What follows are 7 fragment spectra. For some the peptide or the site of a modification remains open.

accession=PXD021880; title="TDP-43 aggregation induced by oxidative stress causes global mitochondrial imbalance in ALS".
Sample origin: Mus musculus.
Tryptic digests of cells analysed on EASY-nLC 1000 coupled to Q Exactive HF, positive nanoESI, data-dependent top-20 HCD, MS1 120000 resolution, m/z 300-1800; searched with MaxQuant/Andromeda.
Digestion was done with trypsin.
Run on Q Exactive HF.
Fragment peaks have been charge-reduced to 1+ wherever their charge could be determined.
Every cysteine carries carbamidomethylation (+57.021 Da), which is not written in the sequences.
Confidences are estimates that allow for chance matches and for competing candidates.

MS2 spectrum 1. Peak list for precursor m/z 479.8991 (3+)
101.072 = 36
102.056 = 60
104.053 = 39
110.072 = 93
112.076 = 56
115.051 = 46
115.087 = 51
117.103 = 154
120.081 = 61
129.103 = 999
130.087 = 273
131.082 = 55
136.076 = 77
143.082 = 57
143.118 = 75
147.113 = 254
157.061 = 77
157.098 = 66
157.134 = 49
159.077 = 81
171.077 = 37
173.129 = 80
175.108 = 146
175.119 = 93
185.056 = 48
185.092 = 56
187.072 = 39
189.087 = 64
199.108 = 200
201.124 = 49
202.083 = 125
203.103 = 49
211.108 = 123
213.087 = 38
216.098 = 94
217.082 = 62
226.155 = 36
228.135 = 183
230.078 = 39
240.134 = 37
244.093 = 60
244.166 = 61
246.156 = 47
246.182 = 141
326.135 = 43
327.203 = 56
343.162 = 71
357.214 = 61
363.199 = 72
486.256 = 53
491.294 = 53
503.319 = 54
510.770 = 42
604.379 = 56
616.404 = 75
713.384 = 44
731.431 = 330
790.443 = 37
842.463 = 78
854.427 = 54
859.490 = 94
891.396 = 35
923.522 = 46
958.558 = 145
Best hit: SNSEETGELKSTR
Estimated confidence: fairly confident
Other possibilities: none found
PTMs: none; Calculated mass: 1436.6743 Da; Backbone bonds with an ion: 7 of 12; Organism: Mus musculus
Peaks accounted for:
101.072 = 36 = ?
102.056 = 60 = imm E
104.053 = 39 = ?
110.072 = 93 = ?
112.076 = 56 = ?
115.051 = 46 = ?
115.087 = 51 = ?
117.103 = 154 = ?
120.081 = 61 = ?
129.103 = 999 = ?
130.087 = 273 = ?
131.082 = 55 = ?
136.076 = 77 = ?
143.082 = 57 = ?
143.118 = 75 = ?
147.113 = 254 = ?
157.061 = 77 = ?
157.098 = 66 = ?
157.134 = 49 = ?
159.077 = 81 = ?
171.077 = 37 = ?
173.129 = 80 = ?
175.108 = 146 = ?
175.119 = 93 = y1
185.056 = 48 = b2-17
185.092 = 56 = ?
187.072 = 39 = ?
189.087 = 64 = ?
199.108 = 200 = ?
201.124 = 49 = ?
202.083 = 125 = b2
203.103 = 49 = ?
211.108 = 123 = ?
213.087 = 38 = ?
216.098 = 94 = ?
217.082 = 62 = ?
226.155 = 36 = ?
228.135 = 183 = ?
230.078 = 39 = ?
240.134 = 37 = ?
244.093 = 60 = ?
244.166 = 61 = ?
246.156 = 47 = ?
246.182 = 141 = ?
326.135 = 43 = ?
327.203 = 56 = ?
343.162 = 71 = ?
357.214 = 61 = ?
363.199 = 72 = y3
486.256 = 53 = ?
491.294 = 53 = y4
503.319 = 54 = ?
510.770 = 42 = y9^2
604.379 = 56 = y5
616.404 = 75 = ?
713.384 = 44 = ?
731.431 = 330 = ?
790.443 = 37 = y7
842.463 = 78 = ?
854.427 = 54 = ?
859.490 = 94 = ?
891.396 = 35 = ?
923.522 = 46 = ?
958.558 = 145 = ?

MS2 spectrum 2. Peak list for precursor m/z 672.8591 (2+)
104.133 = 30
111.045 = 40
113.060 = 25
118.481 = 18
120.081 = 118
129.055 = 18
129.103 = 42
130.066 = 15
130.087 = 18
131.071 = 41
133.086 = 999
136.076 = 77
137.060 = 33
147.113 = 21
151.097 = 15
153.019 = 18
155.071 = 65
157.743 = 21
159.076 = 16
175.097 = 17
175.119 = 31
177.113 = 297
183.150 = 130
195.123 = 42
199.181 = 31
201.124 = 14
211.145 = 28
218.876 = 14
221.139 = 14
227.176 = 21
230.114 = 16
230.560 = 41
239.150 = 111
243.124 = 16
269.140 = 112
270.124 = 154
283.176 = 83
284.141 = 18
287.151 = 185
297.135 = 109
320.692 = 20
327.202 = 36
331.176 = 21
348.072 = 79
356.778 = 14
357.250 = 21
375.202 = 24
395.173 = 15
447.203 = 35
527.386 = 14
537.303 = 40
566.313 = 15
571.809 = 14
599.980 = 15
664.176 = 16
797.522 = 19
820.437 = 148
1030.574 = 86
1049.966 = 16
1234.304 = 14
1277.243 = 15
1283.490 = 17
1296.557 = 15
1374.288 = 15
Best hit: QWPIPWYLNK
Estimated confidence: fairly confident
Other possibilities: none found
PTMs: none; Calculated mass: 1343.7026 Da; Backbone bonds with an ion: 4 of 9; Organism: Mus musculus
Peaks accounted for:
104.133 = 30 = ?
111.045 = 40 = ?
113.060 = 25 = ?
118.481 = 18 = ?
120.081 = 118 = ?
129.055 = 18 = ?
129.103 = 42 = y1-18
130.066 = 15 = ?
130.087 = 18 = y1-17
131.071 = 41 = ?
133.086 = 999 = ?
136.076 = 77 = imm Y
137.060 = 33 = ?
147.113 = 21 = y1
151.097 = 15 = ?
153.019 = 18 = ?
155.071 = 65 = ?
157.743 = 21 = ?
159.076 = 16 = ?
175.097 = 17 = ?
175.119 = 31 = ?
177.113 = 297 = ?
183.150 = 130 = ?
195.123 = 42 = ?
199.181 = 31 = ?
201.124 = 14 = ?
211.145 = 28 = ?
218.876 = 14 = ?
221.139 = 14 = ?
227.176 = 21 = ?
230.114 = 16 = ?
230.560 = 41 = ?
239.150 = 111 = ?
243.124 = 16 = ?
269.140 = 112 = ?
270.124 = 154 = ?
283.176 = 83 = ?
284.141 = 18 = ?
287.151 = 185 = a2
297.135 = 109 = b2-18
320.692 = 20 = ?
327.202 = 36 = ?
331.176 = 21 = ?
348.072 = 79 = ?
356.778 = 14 = ?
357.250 = 21 = ?
375.202 = 24 = ?
395.173 = 15 = b3-17
447.203 = 35 = ?
527.386 = 14 = ?
537.303 = 40 = y4
566.313 = 15 = ?
571.809 = 14 = ?
599.980 = 15 = ?
664.176 = 16 = ?
797.522 = 19 = ?
820.437 = 148 = y6
1030.574 = 86 = y8
1049.966 = 16 = ?
1234.304 = 14 = ?
1277.243 = 15 = ?
1283.490 = 17 = ?
1296.557 = 15 = ?
1374.288 = 15 = ?

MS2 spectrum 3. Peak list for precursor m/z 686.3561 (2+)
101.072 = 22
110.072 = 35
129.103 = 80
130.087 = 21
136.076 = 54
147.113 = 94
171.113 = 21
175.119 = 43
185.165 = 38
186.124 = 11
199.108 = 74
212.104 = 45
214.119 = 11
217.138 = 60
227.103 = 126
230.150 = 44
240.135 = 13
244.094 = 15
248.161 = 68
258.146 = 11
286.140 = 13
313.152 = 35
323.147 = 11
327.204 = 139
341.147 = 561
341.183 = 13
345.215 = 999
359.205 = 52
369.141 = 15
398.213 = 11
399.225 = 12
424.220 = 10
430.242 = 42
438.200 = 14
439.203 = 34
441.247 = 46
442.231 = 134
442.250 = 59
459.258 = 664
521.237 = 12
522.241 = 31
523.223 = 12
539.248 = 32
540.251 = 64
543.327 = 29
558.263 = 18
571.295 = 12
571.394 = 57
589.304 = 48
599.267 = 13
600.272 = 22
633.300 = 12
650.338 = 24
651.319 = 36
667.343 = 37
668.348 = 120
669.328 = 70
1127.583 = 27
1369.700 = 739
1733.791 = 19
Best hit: MLGENGQVIAPSR
Estimated confidence: fairly confident
Other possibilities: none found
PTMs: none; Calculated mass: 1370.6976 Da; Backbone bonds with an ion: 5 of 12; Organism: Mus musculus
Peaks accounted for:
101.072 = 22 = imm Q
110.072 = 35 = ?
129.103 = 80 = ?
130.087 = 21 = ?
136.076 = 54 = ?
147.113 = 94 = ?
171.113 = 21 = ?
175.119 = 43 = y1
185.165 = 38 = ?
186.124 = 11 = ?
199.108 = 74 = ?
212.104 = 45 = ?
214.119 = 11 = ?
217.138 = 60 = a2
227.103 = 126 = ?
230.150 = 44 = ?
240.135 = 13 = ?
244.094 = 15 = ?
248.161 = 68 = ?
258.146 = 11 = ?
286.140 = 13 = ?
313.152 = 35 = ?
323.147 = 11 = ?
327.204 = 139 = ?
341.147 = 561 = ?
341.183 = 13 = ?
345.215 = 999 = ?
359.205 = 52 = y3
369.141 = 15 = ?
398.213 = 11 = ?
399.225 = 12 = ?
424.220 = 10 = ?
430.242 = 42 = y4
438.200 = 14 = ?
439.203 = 34 = ?
441.247 = 46 = ?
442.231 = 134 = ?
442.250 = 59 = ?
459.258 = 664 = ?
521.237 = 12 = ?
522.241 = 31 = ?
523.223 = 12 = ?
539.248 = 32 = ?
540.251 = 64 = ?
543.327 = 29 = y5
558.263 = 18 = ?
571.295 = 12 = ?
571.394 = 57 = ?
589.304 = 48 = ?
599.267 = 13 = ?
600.272 = 22 = ?
633.300 = 12 = ?
650.338 = 24 = ?
651.319 = 36 = ?
667.343 = 37 = ?
668.348 = 120 = ?
669.328 = 70 = ?
1127.583 = 27 = y11
1369.700 = 739 = ?
1733.791 = 19 = ?

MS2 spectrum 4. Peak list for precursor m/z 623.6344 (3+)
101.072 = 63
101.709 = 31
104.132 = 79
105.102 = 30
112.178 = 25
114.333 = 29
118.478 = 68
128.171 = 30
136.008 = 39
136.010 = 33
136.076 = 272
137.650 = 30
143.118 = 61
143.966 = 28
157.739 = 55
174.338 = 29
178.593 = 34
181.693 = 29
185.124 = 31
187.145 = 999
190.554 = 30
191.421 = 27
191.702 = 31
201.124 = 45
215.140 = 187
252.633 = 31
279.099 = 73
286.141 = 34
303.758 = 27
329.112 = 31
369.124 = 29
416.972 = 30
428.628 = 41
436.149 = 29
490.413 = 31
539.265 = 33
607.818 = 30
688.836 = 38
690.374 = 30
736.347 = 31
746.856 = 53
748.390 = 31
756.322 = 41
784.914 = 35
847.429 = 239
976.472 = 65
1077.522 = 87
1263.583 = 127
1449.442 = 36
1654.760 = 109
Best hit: TLYDLGETEGETEQKR
Estimated confidence: fairly confident
Other possibilities: none found
PTMs: none; Calculated mass: 1867.8800 Da; Backbone bonds with an ion: 6 of 15; Organism: Mus musculus
Peaks accounted for:
101.072 = 63 = imm Q
101.709 = 31 = ?
104.132 = 79 = ?
105.102 = 30 = ?
112.178 = 25 = ?
114.333 = 29 = ?
118.478 = 68 = ?
128.171 = 30 = ?
136.008 = 39 = ?
136.010 = 33 = ?
136.076 = 272 = imm Y
137.650 = 30 = ?
143.118 = 61 = ?
143.966 = 28 = ?
157.739 = 55 = ?
174.338 = 29 = ?
178.593 = 34 = ?
181.693 = 29 = ?
185.124 = 31 = ?
187.145 = 999 = a2
190.554 = 30 = ?
191.421 = 27 = ?
191.702 = 31 = ?
201.124 = 45 = ?
215.140 = 187 = b2
252.633 = 31 = ?
279.099 = 73 = int(YD)
286.141 = 34 = int(DLG)
303.758 = 27 = ?
329.112 = 31 = ?
369.124 = 29 = ?
416.972 = 30 = ?
428.628 = 41 = ?
436.149 = 29 = ?
490.413 = 31 = ?
539.265 = 33 = y9^2
607.818 = 30 = ?
688.836 = 38 = y12^2
690.374 = 30 = ?
736.347 = 31 = ?
746.856 = 53 = ?
748.390 = 31 = ?
756.322 = 41 = ?
784.914 = 35 = ?
847.429 = 239 = y7
976.472 = 65 = y8
1077.522 = 87 = y9
1263.583 = 127 = y11
1449.442 = 36 = ?
1654.760 = 109 = y14

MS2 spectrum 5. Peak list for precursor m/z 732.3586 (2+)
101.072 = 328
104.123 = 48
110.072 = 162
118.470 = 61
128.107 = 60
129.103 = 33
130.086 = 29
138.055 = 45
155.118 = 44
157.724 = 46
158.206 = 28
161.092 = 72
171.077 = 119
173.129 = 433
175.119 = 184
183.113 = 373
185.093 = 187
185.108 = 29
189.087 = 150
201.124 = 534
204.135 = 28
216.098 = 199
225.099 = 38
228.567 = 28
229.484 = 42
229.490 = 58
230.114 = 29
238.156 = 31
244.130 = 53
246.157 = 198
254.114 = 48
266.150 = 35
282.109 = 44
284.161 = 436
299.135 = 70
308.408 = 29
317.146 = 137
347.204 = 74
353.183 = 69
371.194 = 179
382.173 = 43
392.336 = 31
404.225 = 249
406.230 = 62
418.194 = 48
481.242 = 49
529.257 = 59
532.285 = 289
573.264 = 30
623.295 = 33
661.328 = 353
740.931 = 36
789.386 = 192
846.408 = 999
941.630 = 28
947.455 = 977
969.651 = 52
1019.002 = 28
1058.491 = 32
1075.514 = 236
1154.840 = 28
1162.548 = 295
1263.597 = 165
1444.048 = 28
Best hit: VTTSQTGQEQGTAR
Estimated confidence: confident
Other possibilities: none found
PTMs: none; Calculated mass: 1462.7012 Da; Backbone bonds with an ion: 12 of 13
Peaks accounted for:
101.072 = 328 = imm Q
104.123 = 48 = ?
110.072 = 162 = ?
118.470 = 61 = ?
128.107 = 60 = ?
129.103 = 33 = ?
130.086 = 29 = ?
138.055 = 45 = ?
155.118 = 44 = ?
157.724 = 46 = ?
158.206 = 28 = ?
161.092 = 72 = int(TS-28)
171.077 = 119 = int(TS-18)
173.129 = 433 = a2
175.119 = 184 = y1
183.113 = 373 = b2-18
185.093 = 187 = ?
185.108 = 29 = ?
189.087 = 150 = int(TS)
201.124 = 534 = b2
204.135 = 28 = ?
216.098 = 199 = int(SQ)
225.099 = 38 = ?
228.567 = 28 = ?
229.484 = 42 = ?
229.490 = 58 = ?
230.114 = 29 = int(QT)
238.156 = 31 = ?
244.130 = 53 = ?
246.157 = 198 = y2
254.114 = 48 = ?
266.150 = 35 = ?
282.109 = 44 = ?
284.161 = 436 = b3-18
299.135 = 70 = int(TSQ-18)
308.408 = 29 = ?
317.146 = 137 = int(TSQ)
347.204 = 74 = y3
353.183 = 69 = ?
371.194 = 179 = b4-18
382.173 = 43 = ?
392.336 = 31 = ?
404.225 = 249 = y4
406.230 = 62 = ?
418.194 = 48 = int(TTSQ)
481.242 = 49 = ?
529.257 = 59 = y10-18^2
532.285 = 289 = y5
573.264 = 30 = y11-17^2
623.295 = 33 = y12-18^2
661.328 = 353 = y6
740.931 = 36 = ?
789.386 = 192 = y7
846.408 = 999 = y8
941.630 = 28 = ?
947.455 = 977 = y9
969.651 = 52 = ?
1019.002 = 28 = ?
1058.491 = 32 = y10-17
1075.514 = 236 = y10
1154.840 = 28 = ?
1162.548 = 295 = y11
1263.597 = 165 = y12
1444.048 = 28 = ?

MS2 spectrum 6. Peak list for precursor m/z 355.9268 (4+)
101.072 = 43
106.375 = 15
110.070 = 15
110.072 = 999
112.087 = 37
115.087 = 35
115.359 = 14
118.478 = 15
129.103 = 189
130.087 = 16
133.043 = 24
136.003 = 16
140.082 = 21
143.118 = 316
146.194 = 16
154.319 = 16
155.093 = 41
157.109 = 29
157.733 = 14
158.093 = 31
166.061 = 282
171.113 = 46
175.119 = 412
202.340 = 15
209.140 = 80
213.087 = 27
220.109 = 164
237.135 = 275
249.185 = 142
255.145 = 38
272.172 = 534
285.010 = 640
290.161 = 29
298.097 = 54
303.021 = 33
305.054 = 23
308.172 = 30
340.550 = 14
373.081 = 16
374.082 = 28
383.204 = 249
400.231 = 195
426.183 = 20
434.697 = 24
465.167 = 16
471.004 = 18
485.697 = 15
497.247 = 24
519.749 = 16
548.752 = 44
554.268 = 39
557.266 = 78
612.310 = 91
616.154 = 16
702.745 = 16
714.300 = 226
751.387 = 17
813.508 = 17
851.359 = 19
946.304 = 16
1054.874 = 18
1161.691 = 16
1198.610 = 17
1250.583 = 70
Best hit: AVHCGQRPDQPR
Estimated confidence: confident
Other possibilities: none found
PTMs: only the fixed ones; Calculated mass: 1419.6790 Da; Backbone bonds with an ion: 6 of 11; Organism: Mus musculus
Peaks accounted for:
101.072 = 43 = imm Q
106.375 = 15 = ?
110.070 = 15 = ?
110.072 = 999 = imm H
112.087 = 37 = imm R-17
115.087 = 35 = ?
115.359 = 14 = ?
118.478 = 15 = ?
129.103 = 189 = ?
130.087 = 16 = ?
133.043 = 24 = imm C(cam)
136.003 = 16 = ?
140.082 = 21 = ?
143.118 = 316 = a2
146.194 = 16 = ?
154.319 = 16 = ?
155.093 = 41 = ?
157.109 = 29 = y1-18
157.733 = 14 = ?
158.093 = 31 = y1-17
166.061 = 282 = ?
171.113 = 46 = b2
175.119 = 412 = y1
202.340 = 15 = ?
209.140 = 80 = int(VH-28)
213.087 = 27 = int(PD)
220.109 = 164 = ?
237.135 = 275 = int(VH)
249.185 = 142 = ?
255.145 = 38 = y2-17
272.172 = 534 = y2
285.010 = 640 = ?
290.161 = 29 = b3-18
298.097 = 54 = int(HC)
303.021 = 33 = ?
305.054 = 23 = ?
308.172 = 30 = b3
340.550 = 14 = ?
373.081 = 16 = ?
374.082 = 28 = ?
383.204 = 249 = y3-17
400.231 = 195 = y3
426.183 = 20 = ?
434.697 = 24 = ?
465.167 = 16 = ?
471.004 = 18 = ?
485.697 = 15 = ?
497.247 = 24 = y4-18
519.749 = 16 = ?
548.752 = 44 = y9-17^2
554.268 = 39 = ?
557.266 = 78 = y9^2
612.310 = 91 = y5
616.154 = 16 = ?
702.745 = 16 = ?
714.300 = 226 = ?
751.387 = 17 = y6-17
813.508 = 17 = ?
851.359 = 19 = ?
946.304 = 16 = ?
1054.874 = 18 = ?
1161.691 = 16 = ?
1198.610 = 17 = ?
1250.583 = 70 = y10

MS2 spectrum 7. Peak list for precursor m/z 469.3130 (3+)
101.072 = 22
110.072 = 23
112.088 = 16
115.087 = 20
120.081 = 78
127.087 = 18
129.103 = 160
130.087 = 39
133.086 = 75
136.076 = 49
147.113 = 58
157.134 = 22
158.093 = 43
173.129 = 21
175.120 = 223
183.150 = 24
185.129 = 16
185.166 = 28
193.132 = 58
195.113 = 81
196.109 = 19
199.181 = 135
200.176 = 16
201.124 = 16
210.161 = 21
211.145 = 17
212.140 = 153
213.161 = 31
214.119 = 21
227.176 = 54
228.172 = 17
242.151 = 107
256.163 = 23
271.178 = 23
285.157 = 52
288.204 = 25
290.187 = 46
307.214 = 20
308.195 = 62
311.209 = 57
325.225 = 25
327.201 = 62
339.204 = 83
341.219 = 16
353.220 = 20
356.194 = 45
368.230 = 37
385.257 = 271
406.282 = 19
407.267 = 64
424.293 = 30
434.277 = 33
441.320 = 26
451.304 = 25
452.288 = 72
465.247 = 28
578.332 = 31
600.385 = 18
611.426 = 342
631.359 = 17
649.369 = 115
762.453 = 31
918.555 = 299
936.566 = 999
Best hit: LQNVKVILLLPR
Estimated confidence: leaning
Other possibilities: LQNVKVILLPLR - doubtful
Peaks accounted for under the best match:
101.072 = 22 = imm Q
110.072 = 23 = ?
112.088 = 16 = imm R-17
115.087 = 20 = ?
120.081 = 78 = ?
127.087 = 18 = ?
129.103 = 160 = ?
130.087 = 39 = ?
133.086 = 75 = ?
136.076 = 49 = ?
147.113 = 58 = ?
157.134 = 22 = ?
158.093 = 43 = y1-17
173.129 = 21 = ?
175.120 = 223 = y1
183.150 = 24 = ?
185.129 = 16 = ?
185.166 = 28 = ?
193.132 = 58 = y3^2
195.113 = 81 = ?
196.109 = 19 = ?
199.181 = 135 = ?
200.176 = 16 = ?
201.124 = 16 = ?
210.161 = 21 = ?
211.145 = 17 = ?
212.140 = 153 = ?
213.161 = 31 = ?
214.119 = 21 = ?
227.176 = 54 = ?
228.172 = 17 = ?
242.151 = 107 = b2
256.163 = 23 = ?
271.178 = 23 = ?
285.157 = 52 = ?
288.204 = 25 = ?
290.187 = 46 = ?
307.214 = 20 = ?
308.195 = 62 = ?
311.209 = 57 = ?
325.225 = 25 = ?
327.201 = 62 = ?
339.204 = 83 = ?
341.219 = 16 = ?
353.220 = 20 = ?
356.194 = 45 = b3
368.230 = 37 = y3-17
385.257 = 271 = y3
406.282 = 19 = ?
407.267 = 64 = ?
424.293 = 30 = ?
434.277 = 33 = ?
441.320 = 26 = ?
451.304 = 25 = ?
452.288 = 72 = ?
465.247 = 28 = ?
578.332 = 31 = ?
600.385 = 18 = ?
611.426 = 342 = y5
631.359 = 17 = ?
649.369 = 115 = ?
762.453 = 31 = ?
918.555 = 299 = ?
936.566 = 999 = ?